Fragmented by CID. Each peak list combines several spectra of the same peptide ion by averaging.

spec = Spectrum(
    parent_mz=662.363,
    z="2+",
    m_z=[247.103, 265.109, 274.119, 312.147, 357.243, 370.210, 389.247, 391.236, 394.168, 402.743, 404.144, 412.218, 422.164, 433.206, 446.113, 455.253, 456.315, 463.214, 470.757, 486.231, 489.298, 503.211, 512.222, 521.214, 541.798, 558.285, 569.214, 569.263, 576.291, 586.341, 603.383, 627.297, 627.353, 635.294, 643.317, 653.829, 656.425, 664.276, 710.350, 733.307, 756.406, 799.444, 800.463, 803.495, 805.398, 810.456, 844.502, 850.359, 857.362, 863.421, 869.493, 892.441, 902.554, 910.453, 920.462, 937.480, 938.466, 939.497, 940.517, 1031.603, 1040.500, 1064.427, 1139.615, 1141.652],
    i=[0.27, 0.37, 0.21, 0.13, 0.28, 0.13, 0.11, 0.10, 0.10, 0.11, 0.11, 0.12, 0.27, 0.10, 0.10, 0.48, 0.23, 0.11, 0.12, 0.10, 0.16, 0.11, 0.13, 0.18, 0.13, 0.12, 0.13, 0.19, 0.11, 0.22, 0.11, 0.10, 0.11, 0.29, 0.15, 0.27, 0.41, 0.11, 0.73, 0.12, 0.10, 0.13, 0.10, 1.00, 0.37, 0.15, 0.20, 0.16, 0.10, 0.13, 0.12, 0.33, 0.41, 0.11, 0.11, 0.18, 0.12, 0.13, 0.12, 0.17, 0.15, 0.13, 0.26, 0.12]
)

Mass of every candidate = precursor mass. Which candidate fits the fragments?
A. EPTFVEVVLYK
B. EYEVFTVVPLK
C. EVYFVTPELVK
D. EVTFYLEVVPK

B. Counting the matched b and y ions gives 0 for A, 8 for B, 0 for C and 0 for D.

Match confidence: secure, 99%
Ion assignments: a2 (265.109), y3 (357.243), a3 (394.168), b3-H2O (404.144), b3 (422.164), y4 (456.315), b4-H2O (503.211), b4 (521.214), p-NH3²⁺ (653.829), y6 (656.425), y7 (803.495), b7-H2O (850.359), y8 (902.554), y9 (1031.603)